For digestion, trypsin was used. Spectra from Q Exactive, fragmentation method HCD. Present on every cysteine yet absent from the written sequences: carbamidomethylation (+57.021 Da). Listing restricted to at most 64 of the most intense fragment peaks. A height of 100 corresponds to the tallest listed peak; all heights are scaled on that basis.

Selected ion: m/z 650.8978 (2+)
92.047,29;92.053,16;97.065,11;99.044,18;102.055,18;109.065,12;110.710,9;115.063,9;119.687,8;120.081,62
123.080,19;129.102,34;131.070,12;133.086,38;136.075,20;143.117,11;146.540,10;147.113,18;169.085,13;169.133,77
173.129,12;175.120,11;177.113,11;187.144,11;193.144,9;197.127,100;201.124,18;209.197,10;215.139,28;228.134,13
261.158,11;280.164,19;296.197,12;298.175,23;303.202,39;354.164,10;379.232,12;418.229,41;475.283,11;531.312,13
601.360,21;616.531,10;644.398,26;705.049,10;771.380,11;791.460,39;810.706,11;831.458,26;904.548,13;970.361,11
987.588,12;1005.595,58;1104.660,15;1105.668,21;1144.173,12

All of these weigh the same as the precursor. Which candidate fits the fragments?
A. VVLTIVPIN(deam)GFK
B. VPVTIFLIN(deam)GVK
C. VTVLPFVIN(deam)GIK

Candidate B.

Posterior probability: 0.99
Fragment annotation:
120.081 → imm F
129.102 → y1-H2O
147.113 → y1
169.133 → a2
173.129 → int(VT-CO)
187.144 → int(TI-CO)
197.127 → b2
201.124 → int(VT)
215.139 → int(TI)
261.158 → int(IF)
280.164 → int(PVT-H2O)
296.197 → b3
298.175 → int(PVT)
303.202 → y3
379.232 → b4-H2O
418.229 → y4
531.312 → y5
601.360 → y11^2
644.398 → y6
791.460 → y7
904.548 → y8
987.588 → y9-H2O
1005.595 → y9
1104.660 → y10